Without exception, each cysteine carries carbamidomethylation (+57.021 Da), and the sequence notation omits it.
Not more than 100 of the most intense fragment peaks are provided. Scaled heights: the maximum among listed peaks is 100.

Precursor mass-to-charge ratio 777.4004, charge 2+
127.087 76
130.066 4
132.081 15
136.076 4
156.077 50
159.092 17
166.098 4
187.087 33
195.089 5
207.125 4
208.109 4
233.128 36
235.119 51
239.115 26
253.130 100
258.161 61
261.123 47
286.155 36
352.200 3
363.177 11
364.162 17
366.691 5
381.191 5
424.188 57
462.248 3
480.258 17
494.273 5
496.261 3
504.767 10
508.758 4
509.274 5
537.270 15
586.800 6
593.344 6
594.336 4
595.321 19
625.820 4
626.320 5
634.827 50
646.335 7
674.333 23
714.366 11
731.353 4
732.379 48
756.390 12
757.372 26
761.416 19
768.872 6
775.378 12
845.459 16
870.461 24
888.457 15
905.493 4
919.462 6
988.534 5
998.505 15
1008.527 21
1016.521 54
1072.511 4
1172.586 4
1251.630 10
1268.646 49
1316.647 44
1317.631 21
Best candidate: VWPYYLHTIQPH
Chance of being right: 0.99
Alternatives: none
Modified residues: none
Chemical formula: C77H104N18O17
Calculated mass: 1552.7827 Da
Precursor mass error: +2.3 ppm
Explained intensity: 65%
Backbone bonds with an ion: 9 of 11
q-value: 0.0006
Protein match: 2,3-bisphosphoglycerate-dependent phosphoglycerate mutase (gpmA, Q576R3)
Taxon: Brucella abortus
Precursor neutral mass: 1552.786 Da
Cleavage: one end was not made by the enzyme
Order taken from the database: V1-W2, P3-Y4
Fragment assignments: y2 = 253.130 | a2 = 258.161 | int. PYY = 424.188 | y2-H2O = 235.119 | y10^2 = 634.827 | y1 = 156.077 | y10 = 1268.646 | y6 = 732.379 | int. PY = 261.123 | int. PY-CO = 233.128 | b2 = 286.155 | int. HT = 239.115 | int. PYYLH = 674.333 | y8 = 1008.527 | y5 = 595.321 | int. HTIQ = 480.258 | imm(W) = 159.092 | y3-NH3 = 364.162 | y7 = 845.459 | int. PYYL = 537.270 | int. PYYLHT = 775.378 | y6-H2O = 714.366 | y3-H2O = 363.177 | y10-NH3 = 1251.630 | y8^2 = 504.767 | y3 = 381.191 | y6^2 = 366.691 | y10-H2O^2 13C = 626.320 | y4 = 494.273 | y10-H2O^2 = 625.820 | imm(Y) = 136.076 | int. LHT = 352.200

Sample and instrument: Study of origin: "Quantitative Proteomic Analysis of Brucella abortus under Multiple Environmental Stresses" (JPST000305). The sample under study is from Brucella abortus. Recorded for this sample: strain: 104-M; material: cells. Proteins were subjected to digestion with trypsin. Instrument of acquisition: Q Exactive.